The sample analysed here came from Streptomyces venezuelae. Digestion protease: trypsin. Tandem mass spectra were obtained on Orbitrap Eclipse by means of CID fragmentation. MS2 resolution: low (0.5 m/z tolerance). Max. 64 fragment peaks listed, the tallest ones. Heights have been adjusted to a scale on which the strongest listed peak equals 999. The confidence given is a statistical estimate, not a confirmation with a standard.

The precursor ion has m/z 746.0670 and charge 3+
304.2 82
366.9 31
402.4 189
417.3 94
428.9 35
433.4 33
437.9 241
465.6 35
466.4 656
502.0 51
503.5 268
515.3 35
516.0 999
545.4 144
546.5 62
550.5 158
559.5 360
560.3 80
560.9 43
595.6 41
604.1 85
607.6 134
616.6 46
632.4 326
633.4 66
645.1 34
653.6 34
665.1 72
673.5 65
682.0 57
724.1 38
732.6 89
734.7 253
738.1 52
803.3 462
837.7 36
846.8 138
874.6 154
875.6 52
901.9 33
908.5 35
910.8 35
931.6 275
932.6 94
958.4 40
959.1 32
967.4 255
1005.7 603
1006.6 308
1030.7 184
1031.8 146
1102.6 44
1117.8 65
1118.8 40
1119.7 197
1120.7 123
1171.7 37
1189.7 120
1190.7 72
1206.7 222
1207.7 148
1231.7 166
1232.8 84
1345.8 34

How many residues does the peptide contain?
The peptide is 18 residues long.

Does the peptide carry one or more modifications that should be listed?
Yes. Present: a TMTpro tag on the N-terminus.

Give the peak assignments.
y2 at 304.2; b5++ at 402.4; y3 at 417.3; b1 at 433.4; b6++ at 437.9; b7++ at 466.4; y8++ at 503.5; b8++ at 516.0; y4 at 545.4; b2 at 546.5; b9-H2O++ at 550.5; b9++ at 559.5; y10++ at 604.1; b10-H2O++ at 607.6; b10++ at 616.6; y5 at 632.4; y5 M+1 at 633.4; y11++ at 653.6; b11++ at 665.1; y12++ at 682.0; b4 at 732.6; b13++ at 803.3; b14++ at 846.8; b6 at 874.6; b6 M+1 at 875.6; y7 at 908.5; b15++ at 910.8; b7 at 931.6; b7 M+1 at 932.6; b16++ at 967.4; y8 at 1005.7; y8 M+1 at 1006.6; b8 at 1030.7; y9-NH3 at 1102.6; b9 at 1117.8; b9 M+1 at 1118.8; y9 at 1119.7; y9 M+1 at 1120.7; y10-NH3 at 1189.7; y10-NH3 M+1 at 1190.7; y10 at 1206.7; y10 M+1 at 1207.7; b10 at 1231.7; b10 M+1 at 1232.8; y12-NH3 at 1345.8

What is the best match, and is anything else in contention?
* [TMTpro]-QLADAAGVSNPYLSQIER (confidence 99%)